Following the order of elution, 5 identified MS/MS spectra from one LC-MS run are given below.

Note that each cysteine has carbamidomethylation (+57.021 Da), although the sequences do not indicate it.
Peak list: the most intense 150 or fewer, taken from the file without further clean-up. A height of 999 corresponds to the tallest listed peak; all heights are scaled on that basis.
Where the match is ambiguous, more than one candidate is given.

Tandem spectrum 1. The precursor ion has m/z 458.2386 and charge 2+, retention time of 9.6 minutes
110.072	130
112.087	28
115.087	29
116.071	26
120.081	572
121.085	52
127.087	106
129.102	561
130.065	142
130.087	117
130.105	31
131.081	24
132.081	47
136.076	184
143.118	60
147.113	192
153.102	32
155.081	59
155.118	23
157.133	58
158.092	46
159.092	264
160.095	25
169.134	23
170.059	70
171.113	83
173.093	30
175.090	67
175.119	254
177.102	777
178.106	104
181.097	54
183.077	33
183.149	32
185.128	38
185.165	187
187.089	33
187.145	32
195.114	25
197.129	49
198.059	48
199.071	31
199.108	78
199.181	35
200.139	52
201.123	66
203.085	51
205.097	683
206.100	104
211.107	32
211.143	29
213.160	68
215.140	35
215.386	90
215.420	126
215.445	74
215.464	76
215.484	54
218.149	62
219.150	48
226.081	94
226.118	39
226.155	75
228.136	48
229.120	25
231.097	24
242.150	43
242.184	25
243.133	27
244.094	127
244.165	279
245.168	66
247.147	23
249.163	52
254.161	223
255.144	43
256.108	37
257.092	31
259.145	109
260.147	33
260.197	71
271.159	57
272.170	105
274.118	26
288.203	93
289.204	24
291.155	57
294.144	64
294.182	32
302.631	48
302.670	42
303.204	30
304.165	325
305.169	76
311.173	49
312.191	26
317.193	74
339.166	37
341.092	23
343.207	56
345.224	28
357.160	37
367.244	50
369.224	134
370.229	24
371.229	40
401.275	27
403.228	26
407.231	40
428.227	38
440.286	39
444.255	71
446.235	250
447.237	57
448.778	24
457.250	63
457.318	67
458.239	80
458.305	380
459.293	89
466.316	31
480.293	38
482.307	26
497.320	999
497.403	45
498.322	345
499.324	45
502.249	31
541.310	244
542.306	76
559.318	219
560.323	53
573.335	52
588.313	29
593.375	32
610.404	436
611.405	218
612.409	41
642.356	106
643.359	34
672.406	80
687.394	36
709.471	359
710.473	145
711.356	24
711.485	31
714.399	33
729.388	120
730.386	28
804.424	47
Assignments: y1 (175.119) | y2 (272.170) | y3 (343.207) | y4 (444.255) | y5 (541.310) | y5²⁺ (271.159) | y6 (642.356) | y7 (729.388) | b2 (274.118) | y1-NH3 (158.092) | y2-H2O (254.161) | y2-NH3 (255.144) | b2-H2O (256.108) | b3-H2O (357.160) | p²⁺ (458.239) | immonium R-NH3 (112.087) | immonium W (159.092) | immonium W isotope (160.095) | y6 isotope (643.359) | y7 isotope (730.386)
Candidate sequences: {"WSTPTAPR": 0.90}
Modified residues: none
Elemental formula: C41H62N12O12
Bond coverage: 7 of 7

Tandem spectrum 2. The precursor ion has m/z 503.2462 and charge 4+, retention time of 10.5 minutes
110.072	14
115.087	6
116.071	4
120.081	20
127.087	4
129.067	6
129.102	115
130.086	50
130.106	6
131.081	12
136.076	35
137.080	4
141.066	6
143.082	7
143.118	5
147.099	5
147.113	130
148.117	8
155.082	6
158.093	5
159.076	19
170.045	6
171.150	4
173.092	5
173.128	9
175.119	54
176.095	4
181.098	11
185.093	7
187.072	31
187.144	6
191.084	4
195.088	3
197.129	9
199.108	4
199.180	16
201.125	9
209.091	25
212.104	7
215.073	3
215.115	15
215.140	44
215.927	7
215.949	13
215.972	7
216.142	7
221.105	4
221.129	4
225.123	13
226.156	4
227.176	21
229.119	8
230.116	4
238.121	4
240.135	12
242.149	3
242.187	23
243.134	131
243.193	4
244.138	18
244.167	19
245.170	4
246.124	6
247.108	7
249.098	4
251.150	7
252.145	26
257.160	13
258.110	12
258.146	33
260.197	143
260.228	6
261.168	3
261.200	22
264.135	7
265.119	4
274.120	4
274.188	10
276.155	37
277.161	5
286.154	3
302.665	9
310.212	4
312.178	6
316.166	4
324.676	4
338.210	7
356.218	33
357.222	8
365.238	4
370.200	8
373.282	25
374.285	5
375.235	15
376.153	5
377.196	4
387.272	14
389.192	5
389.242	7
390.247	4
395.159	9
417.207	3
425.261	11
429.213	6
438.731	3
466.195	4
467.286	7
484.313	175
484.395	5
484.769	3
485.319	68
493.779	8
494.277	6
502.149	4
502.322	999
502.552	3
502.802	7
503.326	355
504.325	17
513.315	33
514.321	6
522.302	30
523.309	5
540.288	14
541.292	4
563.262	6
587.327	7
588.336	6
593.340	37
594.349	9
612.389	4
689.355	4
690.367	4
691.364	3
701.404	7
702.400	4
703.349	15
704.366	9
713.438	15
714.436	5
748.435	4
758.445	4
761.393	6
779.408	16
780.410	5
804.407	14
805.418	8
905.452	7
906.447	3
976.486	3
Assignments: y1 (175.119) | y2 (312.178) | y3 (425.261) | y4 (540.288) | y5 (703.349) | y6 (804.407) | y7 (905.452) | y8 (976.486) | b2 (249.098) | b3 (377.196) | b5 (563.262) | y1-NH3 (158.093) | a2 (221.105) | immonium H (110.072) | immonium Y (136.076) | immonium Y isotope (137.080) | y4 isotope (541.292) | y7 isotope (906.447)
Candidate sequences: {"[Gln->pyro-Glu]-QHKGELEASAATTYDLHR": 0.90}
Modified residues: cyclisation to pyroglutamate on the N-terminus
Elemental formula: C86H132N26O30
Bond coverage: 11 of 17

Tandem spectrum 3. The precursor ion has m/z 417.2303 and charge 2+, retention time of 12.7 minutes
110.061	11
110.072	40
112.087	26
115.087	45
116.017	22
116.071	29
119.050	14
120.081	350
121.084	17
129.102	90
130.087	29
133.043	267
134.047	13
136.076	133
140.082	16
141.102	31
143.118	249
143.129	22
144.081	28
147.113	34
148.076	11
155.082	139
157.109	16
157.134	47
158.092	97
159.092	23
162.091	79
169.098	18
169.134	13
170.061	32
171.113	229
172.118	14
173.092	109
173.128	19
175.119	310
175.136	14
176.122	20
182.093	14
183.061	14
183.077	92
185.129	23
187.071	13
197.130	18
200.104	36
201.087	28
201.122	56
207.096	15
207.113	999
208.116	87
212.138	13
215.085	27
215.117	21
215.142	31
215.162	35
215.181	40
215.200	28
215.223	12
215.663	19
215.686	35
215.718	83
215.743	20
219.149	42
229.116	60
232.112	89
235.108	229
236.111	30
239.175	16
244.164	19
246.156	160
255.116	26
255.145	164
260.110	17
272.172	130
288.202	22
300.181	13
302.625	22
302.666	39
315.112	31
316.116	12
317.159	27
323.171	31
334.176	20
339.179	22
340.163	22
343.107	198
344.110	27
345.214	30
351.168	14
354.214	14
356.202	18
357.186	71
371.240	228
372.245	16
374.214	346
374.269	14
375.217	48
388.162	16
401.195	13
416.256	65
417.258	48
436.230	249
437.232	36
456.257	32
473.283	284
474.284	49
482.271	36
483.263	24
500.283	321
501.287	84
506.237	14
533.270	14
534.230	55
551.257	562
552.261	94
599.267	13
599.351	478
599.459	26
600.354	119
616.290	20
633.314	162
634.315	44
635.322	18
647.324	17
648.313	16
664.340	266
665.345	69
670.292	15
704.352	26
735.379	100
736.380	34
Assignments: y1 (175.119) | y2 (272.172) | y3 (371.240) | y4 (500.283) | y5 (599.351) | y5²⁺ (300.181) | b2 (235.108) | b3 (334.176) | y1-H2O (157.109) | y1-NH3 (158.092) | y2-NH3 (255.145) | y3-NH3 (354.214) | y4-H2O (482.271) | a2 (207.113) | immonium R-NH3 (112.087) | immonium F (120.081) | immonium F isotope (121.084) | y1 isotope (176.122) | a2 isotope (208.116) | b2 isotope (236.111) | y3 isotope (372.245) | y4 isotope (501.287) | y5 isotope (600.354)
Candidate sequences: {"SFVEVPR": 0.98}
Modified residues: none
Elemental formula: C38H60N10O11
Bond coverage: 5 of 6

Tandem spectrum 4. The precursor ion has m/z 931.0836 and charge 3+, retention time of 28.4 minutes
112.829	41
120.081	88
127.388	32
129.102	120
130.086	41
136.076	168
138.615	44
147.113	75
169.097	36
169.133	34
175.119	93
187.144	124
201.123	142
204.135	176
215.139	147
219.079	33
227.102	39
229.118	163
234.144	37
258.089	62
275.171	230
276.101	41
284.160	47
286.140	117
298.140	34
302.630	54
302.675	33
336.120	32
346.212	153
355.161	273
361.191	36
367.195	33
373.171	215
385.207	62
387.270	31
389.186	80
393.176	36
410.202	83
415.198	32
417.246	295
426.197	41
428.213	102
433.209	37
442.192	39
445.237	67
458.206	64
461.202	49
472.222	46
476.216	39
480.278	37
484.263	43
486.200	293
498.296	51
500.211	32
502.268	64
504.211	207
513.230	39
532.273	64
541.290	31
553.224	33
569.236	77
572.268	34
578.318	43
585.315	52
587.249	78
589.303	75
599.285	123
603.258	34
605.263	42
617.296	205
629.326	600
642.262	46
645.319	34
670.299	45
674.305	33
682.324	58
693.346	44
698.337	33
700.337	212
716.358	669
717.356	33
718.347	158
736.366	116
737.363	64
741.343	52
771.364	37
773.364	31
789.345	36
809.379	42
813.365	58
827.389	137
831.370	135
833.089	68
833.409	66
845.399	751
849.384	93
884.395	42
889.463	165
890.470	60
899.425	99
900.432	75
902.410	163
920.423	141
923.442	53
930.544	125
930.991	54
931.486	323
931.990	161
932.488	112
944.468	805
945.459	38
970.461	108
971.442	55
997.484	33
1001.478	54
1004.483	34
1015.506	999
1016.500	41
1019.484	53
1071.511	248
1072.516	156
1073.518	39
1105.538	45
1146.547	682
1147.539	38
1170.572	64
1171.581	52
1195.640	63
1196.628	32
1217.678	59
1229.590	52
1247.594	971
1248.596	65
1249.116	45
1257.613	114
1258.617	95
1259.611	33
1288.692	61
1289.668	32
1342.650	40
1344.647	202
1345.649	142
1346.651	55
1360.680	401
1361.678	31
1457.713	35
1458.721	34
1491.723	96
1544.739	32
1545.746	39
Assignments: y1 (147.113) | y2 (234.144) | y6 (578.318) | y7 (693.346) | y9 (889.463) | y9²⁺ (445.237) | y10 (1004.483) | y11 (1105.538) | y15²⁺ (809.379) | y17²⁺ (902.410) | b3 (336.120) | y1-H2O (129.102) | y1-NH3 (130.086) | immonium F (120.081) | immonium Y (136.076) | y9 isotope (890.470)
Candidate sequences: {"YGDYTLQFADDFSYTDPVDGSTVSK": 0.90}
Modified residues: none
Elemental formula: C125H175N27O46
Bond coverage: 10 of 24
Further peaks fit a co-eluting peptide: TLTSLSSVTAYGFDLER [z=2] - y1 (175.119) | b2 (215.139) | y3 (417.246) | y4 (532.273) | y6 (736.366) | y7 (899.425) | y9 (1071.511) | y11 (1257.613) | y12 (1344.647)

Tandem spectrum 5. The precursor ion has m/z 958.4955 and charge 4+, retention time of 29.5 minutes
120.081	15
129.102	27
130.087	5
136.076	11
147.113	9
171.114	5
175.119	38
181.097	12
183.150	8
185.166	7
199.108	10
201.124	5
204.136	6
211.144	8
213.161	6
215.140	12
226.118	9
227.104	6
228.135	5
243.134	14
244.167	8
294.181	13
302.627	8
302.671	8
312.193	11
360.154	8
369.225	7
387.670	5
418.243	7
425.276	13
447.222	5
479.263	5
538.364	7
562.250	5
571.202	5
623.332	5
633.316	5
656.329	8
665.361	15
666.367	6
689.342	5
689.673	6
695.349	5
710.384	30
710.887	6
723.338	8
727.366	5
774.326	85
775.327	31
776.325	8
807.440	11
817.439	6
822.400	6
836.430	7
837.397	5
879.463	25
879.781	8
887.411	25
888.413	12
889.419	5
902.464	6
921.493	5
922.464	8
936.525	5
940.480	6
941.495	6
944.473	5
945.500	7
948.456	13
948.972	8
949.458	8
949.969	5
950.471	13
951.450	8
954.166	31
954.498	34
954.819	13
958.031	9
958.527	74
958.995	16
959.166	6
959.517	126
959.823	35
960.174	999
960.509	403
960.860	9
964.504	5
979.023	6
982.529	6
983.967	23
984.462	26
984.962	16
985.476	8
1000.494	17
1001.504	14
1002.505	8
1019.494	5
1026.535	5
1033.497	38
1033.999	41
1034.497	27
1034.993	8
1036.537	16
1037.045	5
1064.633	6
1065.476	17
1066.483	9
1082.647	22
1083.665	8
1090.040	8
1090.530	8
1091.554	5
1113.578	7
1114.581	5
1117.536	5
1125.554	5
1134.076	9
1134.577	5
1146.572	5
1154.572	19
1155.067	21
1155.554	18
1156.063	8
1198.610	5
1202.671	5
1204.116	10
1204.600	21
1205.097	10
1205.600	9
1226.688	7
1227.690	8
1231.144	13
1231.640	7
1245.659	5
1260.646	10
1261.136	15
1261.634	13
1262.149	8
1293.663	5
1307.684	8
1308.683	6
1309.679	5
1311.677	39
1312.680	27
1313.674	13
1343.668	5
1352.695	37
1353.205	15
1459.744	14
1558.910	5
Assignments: y1 (147.113) | y2 (204.136) | y4 (447.222) | y5 (562.250) | y7 (774.326) | y7²⁺ (387.670) | y8 (887.411) | y9 (1000.494) | y10 (1113.578) | y12 (1311.677) | b8 (950.471) | b9 (1065.476) | b16²⁺ (948.456) | b17²⁺ (983.967) | b18²⁺ (1033.497) | b18³⁺ (689.342) | b19²⁺ (1090.040) | b20²⁺ (1154.572) | b21²⁺ (1204.116) | b22²⁺ (1260.646) | b25³⁺ (944.473) | y1-H2O (129.102) | y1-NH3 (130.087) | y12-H2O (1293.663) | y21-H2O²⁺ (1134.076) | y22-NH3²⁺ (1198.610) | a8 (922.464) | immonium F (120.081) | immonium Y (136.076) | b18³⁺ isotope (689.673) | y7 isotope (775.327) | y7 2nd isotope (776.325) | y8 isotope (888.413) | y8 2nd isotope (889.419) | b17²⁺ isotope (984.462) | b17²⁺ 2nd isotope (984.962) | y9 isotope (1001.504) | y9 2nd isotope (1002.505) | b18²⁺ isotope (1033.999) | b18²⁺ 2nd isotope (1034.497) | b18²⁺ 3rd isotope (1034.993) | b9 isotope (1066.483) | y10 isotope (1114.581) | y21-H2O²⁺ isotope (1134.577) | b20²⁺ isotope (1155.067) | b22²⁺ isotope (1261.136) | b22²⁺ 2nd isotope (1261.634) | y12 isotope (1312.680) | y12 2nd isotope (1313.674)
Candidate sequences: {"KPDFDAYIDPQKQYADAVIEVLPTLLIPDDNEGK": 0.90}
Modified residues: none
Elemental formula: C174H268N40O57
Bond coverage: 17 of 33

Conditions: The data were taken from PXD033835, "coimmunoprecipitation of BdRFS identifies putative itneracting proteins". The biological material was derived from Brachypodium distachyon. Conditions of this sample: material: leaf; health: healthy; extract: co-immunoprecipitation eluate, in-gel trypsin digest. Enzyme used for proteolysis: trypsin. Run on Q Exactive HF, fragmented with HCD.